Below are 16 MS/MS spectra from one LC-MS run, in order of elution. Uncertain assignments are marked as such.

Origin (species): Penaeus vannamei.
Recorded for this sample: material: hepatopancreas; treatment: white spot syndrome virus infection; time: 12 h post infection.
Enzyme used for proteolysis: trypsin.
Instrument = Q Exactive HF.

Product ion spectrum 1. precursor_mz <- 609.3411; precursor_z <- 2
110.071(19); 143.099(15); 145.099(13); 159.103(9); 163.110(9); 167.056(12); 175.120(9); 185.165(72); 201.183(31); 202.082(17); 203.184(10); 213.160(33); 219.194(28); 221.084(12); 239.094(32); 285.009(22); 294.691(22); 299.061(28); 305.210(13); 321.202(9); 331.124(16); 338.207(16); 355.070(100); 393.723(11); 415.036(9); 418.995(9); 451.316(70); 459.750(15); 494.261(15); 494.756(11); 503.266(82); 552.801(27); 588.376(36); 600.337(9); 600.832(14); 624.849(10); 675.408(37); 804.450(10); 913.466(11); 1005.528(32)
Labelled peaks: 451.316 [y1 +K(+304.21)]; 588.376 [y2 +H]; 675.408 [y3 +S]; 804.450 [y4 +E]; 459.750 [y5^2+ +N]; 1005.528 [y6 +S]; 503.266 [y6^2+]; 552.801 [y7^2+ +V]; 213.160 [b2 +IV]; 393.723 [y4-H2O^2+]; 494.261 [y6-H2O^2+]; 494.756 [y6-NH3^2+]; 185.165 [a2]; 600.337 [precursor-H2O^2+]; 600.832 [precursor-NH3^2+]; 202.082 [internal SN]; 331.124 [internal SNE]; 110.071 [H immonium]; 305.210 [whole tag]
ID: IVSNESHK(+304.21) (99%)
Error: -3.5 ppm
Share of listed intensity explained: 56%
Bond coverage: 7 of 7
Protein: Transgelin (C7M84_003918, A0A423TLY4)
Taxon: Penaeus vannamei
Precursor neutral mass: 1216.668 Da
Residues whose order the peaks leave open: none

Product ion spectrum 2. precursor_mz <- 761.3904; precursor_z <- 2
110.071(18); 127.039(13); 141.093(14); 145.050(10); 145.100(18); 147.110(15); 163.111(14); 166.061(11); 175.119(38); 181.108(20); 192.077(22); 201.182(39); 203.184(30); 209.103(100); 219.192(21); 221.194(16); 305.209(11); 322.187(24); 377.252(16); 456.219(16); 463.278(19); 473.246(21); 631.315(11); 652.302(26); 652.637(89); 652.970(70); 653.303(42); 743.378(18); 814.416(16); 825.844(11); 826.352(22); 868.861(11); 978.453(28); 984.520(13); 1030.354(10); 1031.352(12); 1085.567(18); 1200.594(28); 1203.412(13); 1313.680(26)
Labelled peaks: 175.119 [y1 +R]; 743.378 [y7]; 814.416 [y8 +A]; 984.520 [y10 +GL]; 1085.567 [y11 +T]; 1200.594 [y12 +D]; 1313.680 [y13 +L]; 209.103 [b2 +AH]; 322.187 [b3 +L]; 181.108 [a2]; 110.071 [H immonium]
ID: AHLDTGLAHTTTGAR (99%)
Error: -2.2 ppm
Share of listed intensity explained: 33%
Bond coverage: 7 of 14
Protein: Large ribosomal subunit protein uL18 (C7M84_023450, A0A3R7MQM8)
Taxon: Penaeus vannamei
Precursor neutral mass: 1520.766 Da
Residues whose order the peaks leave open: A1-H2, G6-L7, H9-A14

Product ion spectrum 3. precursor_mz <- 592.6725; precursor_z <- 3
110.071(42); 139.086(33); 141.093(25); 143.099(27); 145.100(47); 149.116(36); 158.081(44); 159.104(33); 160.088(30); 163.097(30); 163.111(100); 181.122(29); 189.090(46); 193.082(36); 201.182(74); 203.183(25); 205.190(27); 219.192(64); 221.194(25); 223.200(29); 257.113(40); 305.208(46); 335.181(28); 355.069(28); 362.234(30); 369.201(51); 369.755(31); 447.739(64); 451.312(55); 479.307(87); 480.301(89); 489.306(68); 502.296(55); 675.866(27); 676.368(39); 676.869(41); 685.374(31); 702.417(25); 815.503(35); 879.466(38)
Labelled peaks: 451.312 [y1 +K(+304.21)]; 447.739 [b5^2+]; 110.071 [H immonium]
ID: (+304.21)-HTVHDLPYGK(+304.21) at M+1 (25%); alternatively (+304.21)-GYATVFTRLMRR at M+1 (10%)
More than one sequence is compatible with the scan.
Precursor neutral mass: 1774.996 Da (M+1 peak)

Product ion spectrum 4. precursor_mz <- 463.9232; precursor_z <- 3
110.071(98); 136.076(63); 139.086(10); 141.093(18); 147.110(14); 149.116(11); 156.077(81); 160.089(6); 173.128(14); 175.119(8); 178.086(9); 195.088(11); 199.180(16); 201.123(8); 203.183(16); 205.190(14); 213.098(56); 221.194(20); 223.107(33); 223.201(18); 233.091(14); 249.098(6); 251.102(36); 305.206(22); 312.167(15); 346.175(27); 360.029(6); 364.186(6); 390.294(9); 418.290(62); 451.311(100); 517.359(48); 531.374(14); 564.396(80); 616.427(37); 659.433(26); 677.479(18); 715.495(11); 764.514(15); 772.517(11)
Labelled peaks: none made
ID: no peptide assigned
Precursor neutral mass: 1388.748 Da

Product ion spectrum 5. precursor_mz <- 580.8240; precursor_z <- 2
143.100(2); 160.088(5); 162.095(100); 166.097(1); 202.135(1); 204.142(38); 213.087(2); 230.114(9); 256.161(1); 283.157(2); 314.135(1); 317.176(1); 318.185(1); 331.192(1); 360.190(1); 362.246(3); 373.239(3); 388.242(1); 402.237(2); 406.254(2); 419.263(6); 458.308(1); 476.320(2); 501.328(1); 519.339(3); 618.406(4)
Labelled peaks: 230.114 [y2 +PN]; 406.254 [b1 +(+304.21)-T]; 519.339 [b2 +I]; 618.406 [b3 +V]; 213.087 [y2-NH3]; 501.328 [b2-H2O]
ID: (+304.21)-TIVPTDPN (35%)
Precursor neutral mass: 1159.633 Da

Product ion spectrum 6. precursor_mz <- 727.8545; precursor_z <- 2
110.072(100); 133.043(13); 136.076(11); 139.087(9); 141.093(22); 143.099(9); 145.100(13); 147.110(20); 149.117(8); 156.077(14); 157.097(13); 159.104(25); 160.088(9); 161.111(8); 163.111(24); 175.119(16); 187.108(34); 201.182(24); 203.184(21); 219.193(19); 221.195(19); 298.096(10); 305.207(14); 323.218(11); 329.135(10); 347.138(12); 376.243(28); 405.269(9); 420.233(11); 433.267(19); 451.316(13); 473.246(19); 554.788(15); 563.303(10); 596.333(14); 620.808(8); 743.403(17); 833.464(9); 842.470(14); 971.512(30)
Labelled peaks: 187.108 [y2 +PA]; 347.138 [y3 +C(+57.02)]; 433.267 [b1 +(+304.21)-Q]; 596.333 [b2 +Y]; 743.403 [b3 +F]; 842.470 [b4 +V]; 971.512 [b5 +E]; 554.788 [b6^2+ +H]; 110.072 [H immonium]; 133.043 [C(cam) immonium]; 136.076 [Y immonium]
ID: (+304.21)-QYFVEHC(+57.02)PA (99%)
Error: -1.5 ppm
Share of listed intensity explained: 40%
Bond coverage: 7 of 8
Protein: Oplophorus-luciferin 2-monooxygenase non-catalytic subunit (C7M84_006288, A0A3R7P4H1)
Taxon: Penaeus vannamei
Precursor neutral mass: 1453.694 Da
Specificity: one end was not made by the enzyme
Residues whose order the peaks leave open: P8-A9

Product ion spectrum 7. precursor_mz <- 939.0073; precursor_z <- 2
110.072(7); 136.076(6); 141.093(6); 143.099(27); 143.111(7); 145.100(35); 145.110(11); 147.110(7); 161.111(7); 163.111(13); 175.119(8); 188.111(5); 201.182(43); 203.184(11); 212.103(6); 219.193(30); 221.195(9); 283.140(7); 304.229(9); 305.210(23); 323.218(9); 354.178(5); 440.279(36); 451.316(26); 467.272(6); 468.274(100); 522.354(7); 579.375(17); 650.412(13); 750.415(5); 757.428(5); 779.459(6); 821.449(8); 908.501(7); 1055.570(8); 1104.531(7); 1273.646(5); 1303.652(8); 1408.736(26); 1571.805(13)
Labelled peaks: 451.316 [y1 +K(+304.21)]; 522.354 [y2 +A]; 579.375 [y3 +G]; 650.412 [y4 +A]; 779.459 [y5 +E]; 908.501 [y6 +E]; 1055.570 [y7 +F]; 1408.736 [y11]; 468.274 [b1 +(+304.21)-Y]; 750.415 [b4 +PNA]; 821.449 [b5 +A]; 440.279 [a1]; 212.103 [internal PN]; 283.140 [internal PNA]; 354.178 [internal PNAA]; 136.076 [Y immonium]; 305.210 [whole tag]
ID: (+304.21)-YPNAAFEEAGAK(+304.21) at M+1 (99%)
Share of listed intensity explained: 52%
Bond coverage: 9 of 11
Precursor neutral mass: 1876.000 Da (M+1 peak)
Residues whose order the peaks leave open: P2-A4

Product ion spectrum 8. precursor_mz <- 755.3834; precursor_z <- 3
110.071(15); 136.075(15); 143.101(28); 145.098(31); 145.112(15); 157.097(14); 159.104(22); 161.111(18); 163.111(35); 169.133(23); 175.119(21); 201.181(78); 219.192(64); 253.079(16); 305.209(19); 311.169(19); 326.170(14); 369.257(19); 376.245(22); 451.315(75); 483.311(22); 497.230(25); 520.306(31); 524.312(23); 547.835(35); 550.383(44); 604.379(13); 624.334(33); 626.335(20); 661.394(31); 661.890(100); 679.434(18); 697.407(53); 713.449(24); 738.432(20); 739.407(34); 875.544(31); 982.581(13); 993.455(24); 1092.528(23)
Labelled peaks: 451.315 [y1 +K(+304.21)]; 550.383 [y2 +V]; 713.449 [y3 +Y]; 376.245 [b1 +(+304.21)-A]; 993.455 [b7]; 1092.528 [b8 +V]; 136.075 [Y immonium]; 305.209 [whole tag]
ID: (+304.21)-AMN(+0.98)GEQGVVEC(+57.02)AYVK(+304.21) (65%)
Precursor neutral mass: 2263.128 Da

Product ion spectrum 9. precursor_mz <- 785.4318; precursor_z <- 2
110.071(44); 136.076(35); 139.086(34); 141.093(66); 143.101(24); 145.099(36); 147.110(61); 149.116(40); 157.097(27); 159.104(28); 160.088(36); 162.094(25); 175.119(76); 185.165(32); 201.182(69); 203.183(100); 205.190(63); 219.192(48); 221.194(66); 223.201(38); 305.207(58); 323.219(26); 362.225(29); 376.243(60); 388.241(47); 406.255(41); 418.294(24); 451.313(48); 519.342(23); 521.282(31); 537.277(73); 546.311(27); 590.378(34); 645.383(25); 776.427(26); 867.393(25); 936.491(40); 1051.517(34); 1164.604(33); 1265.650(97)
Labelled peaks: 175.119 [y1 +R]; 537.277 [y4 +NFT]; 867.393 [y7 +SQN(+0.98)]; 1051.517 [y9 +AL]; 1164.604 [y10 +L]; 406.255 [b1 +(+304.21)-T]; 519.342 [b2 +L]; 590.378 [b3 +A]; 776.427 [precursor-H2O^2+]
ID: (+304.21)-TLALSQN(+0.98)NFTR (95%)
Error: +1.6 ppm
Share of listed intensity explained: 21%
Bond coverage: 6 of 10
Precursor neutral mass: 1568.849 Da
Residues whose order the peaks leave open: S5-N7, N8-T10

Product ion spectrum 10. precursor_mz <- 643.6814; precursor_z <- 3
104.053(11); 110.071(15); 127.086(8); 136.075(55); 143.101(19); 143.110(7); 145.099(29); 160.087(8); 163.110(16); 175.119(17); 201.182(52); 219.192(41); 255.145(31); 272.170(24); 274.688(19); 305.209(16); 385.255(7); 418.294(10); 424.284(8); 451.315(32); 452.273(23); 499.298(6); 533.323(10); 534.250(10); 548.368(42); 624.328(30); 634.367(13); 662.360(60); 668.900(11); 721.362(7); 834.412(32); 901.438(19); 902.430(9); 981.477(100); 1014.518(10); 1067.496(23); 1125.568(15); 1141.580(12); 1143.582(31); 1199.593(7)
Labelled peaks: 451.315 [y1 +K(+304.21)]; 548.368 [y2 +P]; 274.688 [y2^2+]; 418.294 [b1 +(+304.21)-L]; 533.323 [b2 +D]; 634.367 [b3 +T]; 1199.593 [b8-H2O]; 104.053 [M immonium]; 136.075 [Y immonium]; 305.209 [whole tag]
ID: (+304.21)-LDTYSTMTYPK(+304.21) at M+1 (99%)
Share of listed intensity explained: 24%
Bond coverage: 5 of 10
Protein: Beta-1,3-glucan-binding protein (C7M84_006714, A0A3R7PKG4)
Taxon: Penaeus vannamei
Precursor neutral mass: 1928.022 Da (M+1 peak)
Residues whose order the peaks leave open: Y4-Y9

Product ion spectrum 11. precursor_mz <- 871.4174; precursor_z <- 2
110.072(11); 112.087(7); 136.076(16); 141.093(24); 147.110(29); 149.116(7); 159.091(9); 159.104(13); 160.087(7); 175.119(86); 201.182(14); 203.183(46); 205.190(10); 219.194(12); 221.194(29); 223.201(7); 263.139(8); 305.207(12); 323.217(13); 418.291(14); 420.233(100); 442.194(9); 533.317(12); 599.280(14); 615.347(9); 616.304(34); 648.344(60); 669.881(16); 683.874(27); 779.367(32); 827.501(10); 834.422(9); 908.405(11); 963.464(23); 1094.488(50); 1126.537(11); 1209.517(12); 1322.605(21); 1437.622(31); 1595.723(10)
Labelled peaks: 175.119 [y1 +R]; 616.304 [y6]; 779.367 [y7 +Y]; 908.405 [y8 +E]; 1094.488 [y9 +W]; 1209.517 [y10 +D]; 1322.605 [y11 +L]; 420.233 [b1 +(+304.21)-D]; 533.317 [b2 +L]; 648.344 [b3 +D]; 834.422 [b4 +W]; 963.464 [b5 +E]; 1126.537 [b6 +Y]; 599.280 [y6-NH3]; 442.194 [internal PGATD]; 112.087 [R-NH3 immonium]; 136.076 [Y immonium]; 159.091 [W immonium]
ID: (+304.21)-DLDWEYPGATDR (99%)
Error: -3.4 ppm
Share of listed intensity explained: 59%
Bond coverage: 7 of 11
Precursor neutral mass: 1740.820 Da
Specificity: one end was not made by the enzyme
Residues whose order the peaks leave open: P7-D11

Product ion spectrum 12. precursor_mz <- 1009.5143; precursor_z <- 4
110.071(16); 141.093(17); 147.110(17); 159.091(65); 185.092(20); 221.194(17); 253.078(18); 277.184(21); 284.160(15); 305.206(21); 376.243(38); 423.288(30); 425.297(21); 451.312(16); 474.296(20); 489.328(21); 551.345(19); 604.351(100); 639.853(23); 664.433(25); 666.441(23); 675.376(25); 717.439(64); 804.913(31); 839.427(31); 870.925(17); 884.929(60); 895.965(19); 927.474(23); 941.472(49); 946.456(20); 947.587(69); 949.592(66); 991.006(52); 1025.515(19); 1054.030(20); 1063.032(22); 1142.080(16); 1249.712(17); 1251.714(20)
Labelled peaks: 451.312 [y1 +K(+304.21)]; 947.587 [y6]; 474.296 [y6^2+]; 1249.712 [y10]; 376.243 [b1 +(+304.21)-A]; 489.328 [b2 +I]; 604.351 [b3 +D]; 717.439 [b4 +I]; 639.853 [b10^2+]; 675.376 [b11^2+ +A]; 804.913 [b14^2+ +SGD]; 884.929 [b15^2+ +C(+57.02)]; 941.472 [b16^2+ +I]; 991.006 [b17^2+ +V]; 1063.032 [b19^2+ +SG]; 1025.515 [b18-H2O^2+]; 1054.030 [b19-H2O^2+]; 185.092 [internal PS]; 110.071 [H immonium]; 159.091 [W immonium]
ID: (+304.21)-AIDIPAQGHAASGDC(+57.02)IVSGWGTTSEGGSTPSALQK(+304.21) (40%)
Precursor neutral mass: 4034.028 Da

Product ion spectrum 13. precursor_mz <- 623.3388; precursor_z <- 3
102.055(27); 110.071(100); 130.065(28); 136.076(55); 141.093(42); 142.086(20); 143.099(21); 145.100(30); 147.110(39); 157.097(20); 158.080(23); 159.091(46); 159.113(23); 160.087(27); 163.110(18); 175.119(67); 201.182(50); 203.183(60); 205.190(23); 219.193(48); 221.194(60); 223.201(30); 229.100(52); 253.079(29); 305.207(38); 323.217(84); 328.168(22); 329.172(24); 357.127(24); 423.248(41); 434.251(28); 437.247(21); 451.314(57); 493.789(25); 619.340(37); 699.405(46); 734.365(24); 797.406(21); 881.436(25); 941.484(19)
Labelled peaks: 175.119 [y1 +R]; 619.340 [y5]; 734.365 [y6 +D]; 881.436 [y7 +F]; 437.247 [b4^2+]; 493.789 [b5^2+ +L]; 102.055 [E immonium]; 159.091 [W immonium]
ID: (+304.21)-REPWLFDTETLR at M+1 (85%)
Share of listed intensity explained: 18%
Bond coverage: 5 of 11
Protein: Glucosidase II subunit alpha (C7M84_001073, A0A3R7PRD0)
Taxon: Penaeus vannamei
Precursor neutral mass: 1866.995 Da (M+1 peak)
Residues whose order the peaks leave open: R1-W4, T8-L11

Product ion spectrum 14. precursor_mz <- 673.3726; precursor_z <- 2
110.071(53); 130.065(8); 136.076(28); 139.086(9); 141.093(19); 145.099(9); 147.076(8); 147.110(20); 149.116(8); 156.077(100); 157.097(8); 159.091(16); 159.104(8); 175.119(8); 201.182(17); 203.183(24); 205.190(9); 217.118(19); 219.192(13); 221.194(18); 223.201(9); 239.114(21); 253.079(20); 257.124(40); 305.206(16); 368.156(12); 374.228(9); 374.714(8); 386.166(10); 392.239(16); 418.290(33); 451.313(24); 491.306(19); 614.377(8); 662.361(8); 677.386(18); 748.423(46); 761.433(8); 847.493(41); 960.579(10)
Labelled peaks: 156.077 [y1 +H]; 257.124 [y2 +T]; 386.166 [y3 +E]; 392.239 [b1 +(+304.21)-S]; 491.306 [b2 +V]; 677.386 [b3 +W]; 748.423 [b4 +A]; 847.493 [b5 +V]; 960.579 [b6 +I]; 239.114 [y2-H2O]; 368.156 [y3-H2O]; 110.071 [H immonium]; 159.091 [W immonium]
ID: (+304.21)-SVWAVIETH (99%)
Error: -2.8 ppm
Share of listed intensity explained: 51%
Bond coverage: 8 of 8
Protein: VWFA domain-containing protein (C7M84_015310, A0A423SR26)
Taxon: Penaeus vannamei
Precursor neutral mass: 1344.731 Da
Specificity: one end was not made by the enzyme
Residues whose order the peaks leave open: none

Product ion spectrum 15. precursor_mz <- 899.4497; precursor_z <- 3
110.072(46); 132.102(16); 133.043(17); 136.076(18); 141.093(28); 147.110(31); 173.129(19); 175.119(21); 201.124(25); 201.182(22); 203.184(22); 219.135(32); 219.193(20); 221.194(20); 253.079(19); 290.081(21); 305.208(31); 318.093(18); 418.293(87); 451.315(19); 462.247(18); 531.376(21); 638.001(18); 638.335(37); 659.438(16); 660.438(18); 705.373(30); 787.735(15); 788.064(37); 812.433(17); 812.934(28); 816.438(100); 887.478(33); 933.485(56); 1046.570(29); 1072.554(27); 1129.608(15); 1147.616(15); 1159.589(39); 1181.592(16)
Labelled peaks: 175.119 [y1 +R]; 462.247 [y3 +TW]; 816.438 [y7]; 887.478 [y8 +A]; 1072.554 [y10 +GQ]; 1159.589 [y11 +S]; 705.373 [b4]; 933.485 [b6 +ID]; 1046.570 [b7 +L]; 1147.616 [b8 +T]; 1129.608 [b8-H2O]; 173.129 [internal VT-CO]; 201.124 [internal VT]; 290.081 [internal C(+57.02)E]; 133.043 [C(cam) immonium]
ID: (+304.21)-IGDDIDLTC(+57.02)EVSGQAPASVTWR at M+2 (99%)
Share of listed intensity explained: 42%
Bond coverage: 10 of 21
Protein: Putative basement membrane-specific heparan sulfate proteoglycan core protein isoform X11 (C7M84_005268, A0A3R7SUV3)
Taxon: Penaeus vannamei
Precursor neutral mass: 2695.327 Da (M+2 peak)
Residues whose order the peaks leave open: I1-D4, I5-D6, C9-V11, G13-Q14, P16-V19, T20-W21

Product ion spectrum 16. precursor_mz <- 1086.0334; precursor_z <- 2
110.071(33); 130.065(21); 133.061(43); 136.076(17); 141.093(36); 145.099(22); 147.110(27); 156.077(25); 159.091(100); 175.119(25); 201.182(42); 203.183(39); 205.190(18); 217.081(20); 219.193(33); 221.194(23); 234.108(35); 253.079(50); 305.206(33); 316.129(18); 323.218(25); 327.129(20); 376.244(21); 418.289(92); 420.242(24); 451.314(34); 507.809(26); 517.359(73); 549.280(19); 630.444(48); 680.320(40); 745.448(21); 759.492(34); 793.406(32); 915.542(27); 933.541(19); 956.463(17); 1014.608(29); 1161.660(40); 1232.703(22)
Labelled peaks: 133.061 [y1 +N]; 234.108 [y2 +T]; 418.289 [b1 +(+304.21)-L]; 517.359 [b2 +V]; 630.444 [b3 +I]; 759.492 [b4 +E]; 933.541 [b6 +SS]; 1161.660 [b8 +VE]; 1232.703 [b9 +A]; 217.081 [y2-NH3]; 915.542 [b6-H2O]; 1014.608 [b7-H2O]; 316.129 [internal WE]; 159.091 [W immonium]
ID: (+304.21)-LVIESSVEATDSSWETN (99%)
Error: -2.8 ppm
Share of listed intensity explained: 45%
Bond coverage: 9 of 16
Protein: Peptidase M13 N-terminal domain-containing protein (C7M84_011757, A0A423T0G7)
Taxon: Penaeus vannamei
Precursor neutral mass: 2170.052 Da
Specificity: one end was not made by the enzyme
Residues whose order the peaks leave open: V7-E8, T10-E15